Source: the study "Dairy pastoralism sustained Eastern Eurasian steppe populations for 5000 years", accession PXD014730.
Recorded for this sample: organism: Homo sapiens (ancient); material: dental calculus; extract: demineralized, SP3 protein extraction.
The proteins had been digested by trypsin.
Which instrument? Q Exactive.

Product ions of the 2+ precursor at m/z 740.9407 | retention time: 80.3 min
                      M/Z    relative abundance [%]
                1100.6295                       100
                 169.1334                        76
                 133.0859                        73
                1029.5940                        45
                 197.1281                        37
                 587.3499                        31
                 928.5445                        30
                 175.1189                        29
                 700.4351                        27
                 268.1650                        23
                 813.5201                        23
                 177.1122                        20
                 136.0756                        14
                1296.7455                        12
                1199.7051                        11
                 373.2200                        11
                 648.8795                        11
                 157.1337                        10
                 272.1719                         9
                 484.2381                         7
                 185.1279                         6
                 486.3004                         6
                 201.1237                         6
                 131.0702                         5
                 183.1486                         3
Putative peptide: LAPVATDLLTITPR 99%
PTMs: none
Error: +0.5 ppm
Matched intensity: 81%
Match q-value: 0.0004
Order not shown by the fragments: L1-A2
Marked peaks: {"175.1189": "y1", "272.1719": "y2", "373.2200": "y3", "486.3004": "y4", "587.3499": "y5", "700.4351": "y6", "813.5201": "y7", "928.5445": "y8", "1029.5940": "y9", "1100.6295": "y10", "1199.7051": "y11", "1296.7455": "y12", "648.8795": "y12²⁺", "185.1279": "b2", "157.1337": "a2", "169.1334": "internal-PV-CO", "197.1281": "internal-PV", "268.1650": "internal-APV", "484.2381": "internal-PVATD"}